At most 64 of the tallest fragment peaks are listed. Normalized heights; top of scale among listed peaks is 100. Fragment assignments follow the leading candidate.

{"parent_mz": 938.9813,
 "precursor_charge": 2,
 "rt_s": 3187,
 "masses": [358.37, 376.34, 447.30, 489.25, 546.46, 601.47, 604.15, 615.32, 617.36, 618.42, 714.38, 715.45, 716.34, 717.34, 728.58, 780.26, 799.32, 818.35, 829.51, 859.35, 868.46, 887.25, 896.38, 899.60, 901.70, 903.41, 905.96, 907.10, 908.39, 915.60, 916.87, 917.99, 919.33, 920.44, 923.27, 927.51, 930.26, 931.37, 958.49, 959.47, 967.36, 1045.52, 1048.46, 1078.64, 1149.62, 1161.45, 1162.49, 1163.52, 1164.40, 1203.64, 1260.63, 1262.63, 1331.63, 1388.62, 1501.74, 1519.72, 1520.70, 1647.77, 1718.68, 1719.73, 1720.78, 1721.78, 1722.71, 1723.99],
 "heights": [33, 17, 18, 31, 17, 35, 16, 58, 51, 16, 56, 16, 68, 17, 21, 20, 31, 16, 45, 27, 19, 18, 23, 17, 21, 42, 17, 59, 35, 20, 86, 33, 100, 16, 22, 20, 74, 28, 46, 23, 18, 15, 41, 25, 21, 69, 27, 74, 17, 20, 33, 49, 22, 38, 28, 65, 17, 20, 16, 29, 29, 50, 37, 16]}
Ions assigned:
  919.33 y8
  1048.46 y9
  1161.45 y10
  1260.63 y11
  1388.62 y12
  1519.72 y13
  358.37 b1
  489.25 b2
  617.36 b3
  716.34 b4
  829.51 b5
  958.49 b6
  1045.52 b7
  1501.74 y13-H2O
  930.26 precursor-H2O++
  618.42 b3 isotope
  717.34 b4 isotope
  920.44 y8 isotope
  959.47 b6 isotope
  1162.49 y10 isotope
  1520.70 y13 isotope
Best hit: [TMT6plex]-QMQVLESC[Nethylmaleimide]TATVGR
Estimated probability: 99%
Other possibilities: none in contention
Precursor error: +5.1 ppm
Cleavages seen: 7 of 13
Protein: Large ribosomal subunit protein uL2m (Mrpl2, Q9D773)
Stretches of unproven order: C8-R14

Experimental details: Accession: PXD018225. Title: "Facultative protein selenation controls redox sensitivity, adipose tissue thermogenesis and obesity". The analysed material came from Mus musculus. Protein digestion was performed with trypsin. Mass spectrometer LTQ Orbitrap Velos, fragmentation CID. The fragment scans are low resolution (about ±0.5 m/z).